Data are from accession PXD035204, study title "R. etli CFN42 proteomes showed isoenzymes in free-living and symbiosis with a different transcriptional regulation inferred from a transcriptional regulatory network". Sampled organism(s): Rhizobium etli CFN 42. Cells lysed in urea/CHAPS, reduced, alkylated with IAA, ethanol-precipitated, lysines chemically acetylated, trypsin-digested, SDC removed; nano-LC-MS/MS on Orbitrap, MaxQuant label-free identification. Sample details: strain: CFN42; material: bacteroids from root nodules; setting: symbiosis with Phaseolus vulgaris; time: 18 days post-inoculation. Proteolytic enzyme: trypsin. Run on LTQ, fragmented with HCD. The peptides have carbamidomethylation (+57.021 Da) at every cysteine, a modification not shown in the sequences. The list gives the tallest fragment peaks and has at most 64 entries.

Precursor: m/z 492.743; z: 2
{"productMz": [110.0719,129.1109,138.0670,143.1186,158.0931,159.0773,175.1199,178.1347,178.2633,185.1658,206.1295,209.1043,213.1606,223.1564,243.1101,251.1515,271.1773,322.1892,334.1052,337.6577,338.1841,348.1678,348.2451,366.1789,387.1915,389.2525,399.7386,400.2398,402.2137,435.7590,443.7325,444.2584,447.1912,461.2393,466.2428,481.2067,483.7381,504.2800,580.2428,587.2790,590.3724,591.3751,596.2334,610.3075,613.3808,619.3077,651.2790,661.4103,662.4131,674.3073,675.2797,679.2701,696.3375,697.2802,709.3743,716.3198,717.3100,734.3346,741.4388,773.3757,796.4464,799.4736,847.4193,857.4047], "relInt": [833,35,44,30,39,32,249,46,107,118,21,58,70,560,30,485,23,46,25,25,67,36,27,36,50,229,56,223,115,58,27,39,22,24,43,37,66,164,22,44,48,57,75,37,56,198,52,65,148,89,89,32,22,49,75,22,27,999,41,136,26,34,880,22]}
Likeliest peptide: HLDDDTIR
Probability: 99%
Modifications: none | Formula: C40H65N13O16 | Calculated mass: 983.4672 Da | Share of listed intensity explained: 68% | Cleavages seen: 7 of 7 | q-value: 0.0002 | Species: Rhizobium etli | Measured neutral mass: 983.471 Da | Order not shown by the fragments: none
Labelled peaks: immonium H at 110.0719; y1-NH3 at 158.0931; y1 at 175.1199; a2 at 223.1564; b2 at 251.1515; y2-NH3 at 271.1773; a3 at 338.1841; b3-H2O at 348.1678; b3 at 366.1789; y3 at 389.2525; b4 at 481.2067; prec-H2O²⁺ at 483.7381; y4 at 504.2800; b5 at 596.2334; y5 at 619.3077; b6-H2O at 679.2701; b6 at 697.2802; y6-H2O at 716.3198; y6-NH3 at 717.3100; y6 at 734.3346; y7 at 847.4193